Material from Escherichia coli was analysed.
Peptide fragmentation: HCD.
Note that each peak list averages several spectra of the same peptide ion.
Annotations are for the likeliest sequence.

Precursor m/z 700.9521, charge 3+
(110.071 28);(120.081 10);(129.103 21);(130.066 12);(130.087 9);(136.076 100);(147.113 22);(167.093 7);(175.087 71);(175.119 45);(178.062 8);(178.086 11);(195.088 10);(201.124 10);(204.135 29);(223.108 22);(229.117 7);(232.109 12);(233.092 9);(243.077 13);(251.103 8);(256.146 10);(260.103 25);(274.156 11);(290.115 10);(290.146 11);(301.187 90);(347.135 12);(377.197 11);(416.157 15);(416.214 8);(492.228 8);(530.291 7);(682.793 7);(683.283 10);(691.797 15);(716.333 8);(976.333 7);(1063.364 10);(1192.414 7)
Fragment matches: y1 +K at 147.113, y2 +G at 204.135, y3 +P at 301.187, y4 +D at 416.214, y5++ +Y at 290.146, y6 +H at 716.333, b2 +YS at 251.103, y1-H2O at 129.103, y1-NH3 at 130.087, b2-H2O at 233.092, b3-H2O at 290.115, a2 at 223.108, int. HYD at 416.157, imm(H) at 110.071, imm(Y) at 136.076
Candidates, best first:
  YSGWVE[+15.9949]SSDNDEHYDPGK | fairly high, 90%
Bonds covered: 7 of 17; Protein match: Protease 7 (ompT, P09169); Protein positions: 220-237; Taxon: Escherichia coli; Order not shown by the fragments: Y1-S2, G3-E12